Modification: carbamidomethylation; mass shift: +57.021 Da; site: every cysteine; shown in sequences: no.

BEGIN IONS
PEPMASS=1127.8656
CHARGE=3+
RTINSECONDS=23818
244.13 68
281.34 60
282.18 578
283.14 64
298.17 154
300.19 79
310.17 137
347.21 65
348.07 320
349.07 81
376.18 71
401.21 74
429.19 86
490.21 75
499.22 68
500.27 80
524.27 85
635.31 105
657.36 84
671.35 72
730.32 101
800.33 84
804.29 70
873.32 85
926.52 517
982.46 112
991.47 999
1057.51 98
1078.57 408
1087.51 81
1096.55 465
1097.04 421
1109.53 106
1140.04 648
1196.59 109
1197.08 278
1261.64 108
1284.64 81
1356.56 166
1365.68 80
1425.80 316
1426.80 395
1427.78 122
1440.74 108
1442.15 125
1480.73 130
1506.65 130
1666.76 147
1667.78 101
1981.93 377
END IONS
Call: VSLAEDDMEISPLPAFGEDDATPLSKEDVYK
Estimated confidence: highly likely
Competing matches: n/a
Monoisotopic mass: 3380.5857 Da | Intensity explained: 51% | Bond coverage: 13 of 30 | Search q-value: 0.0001 | Protein match: Fatty acid synthase (TRIADDRAFT_31339, B3S912) | Position in protein: 972-1002
Identified fragments: 991.47 (y18++) | 1140.04 (y21++) | 282.18 (b3-H2O+) | 1096.55 (y20++) | 1078.57 (y9+) | 1981.93 (y18+) | 298.17 (internal-ISP) | 1666.76 (y15+) | 310.17 (y2+) | 1480.73 (y13+) | 982.46 (y18-H2O++) | 1196.59 (y22++) | 730.32 (b7+) | 429.19 (internal-LAED) | 524.27 (y4+) | 500.27 (b5+) | 1365.68 (y12+) | 300.19 (b3+)

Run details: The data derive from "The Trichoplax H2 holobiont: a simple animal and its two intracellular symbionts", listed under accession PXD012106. This one is from Trichoplax sp. H2. Protein digestion was performed with trypsin. Acquisition: HCD on Q Exactive.